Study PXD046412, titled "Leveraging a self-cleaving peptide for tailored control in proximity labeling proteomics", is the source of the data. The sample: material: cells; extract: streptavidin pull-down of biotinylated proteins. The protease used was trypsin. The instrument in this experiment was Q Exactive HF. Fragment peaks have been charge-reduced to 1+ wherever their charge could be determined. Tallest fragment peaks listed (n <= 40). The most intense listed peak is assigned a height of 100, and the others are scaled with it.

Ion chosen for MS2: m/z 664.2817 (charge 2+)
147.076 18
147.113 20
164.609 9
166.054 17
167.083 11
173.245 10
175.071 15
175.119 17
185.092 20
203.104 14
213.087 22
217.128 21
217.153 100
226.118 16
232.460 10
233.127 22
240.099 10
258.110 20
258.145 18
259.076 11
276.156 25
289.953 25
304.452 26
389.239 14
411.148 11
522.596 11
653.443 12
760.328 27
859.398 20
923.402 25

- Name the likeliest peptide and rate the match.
  SSTEEEM(ox)EIEK (secure)

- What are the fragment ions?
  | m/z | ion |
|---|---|
| 147.076 | a2 |
| 147.113 | y1 |
| 175.071 | b2 |
| 258.110 | b3-H2O |
| 258.145 | y2-H2O |
| 276.156 | y2 |
| 389.239 | y3 |
| 859.398 | y7-CH4SO |
| 923.402 | y7 |

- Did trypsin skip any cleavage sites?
  No.

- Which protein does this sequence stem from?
  Golgin subfamily B member 1 (GOLGB1, Q14789), residues 138 to 148.

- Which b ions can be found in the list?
  b2.

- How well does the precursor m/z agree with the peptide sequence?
  Calculated m/z 664.2821 implies an error of -0.6 ppm.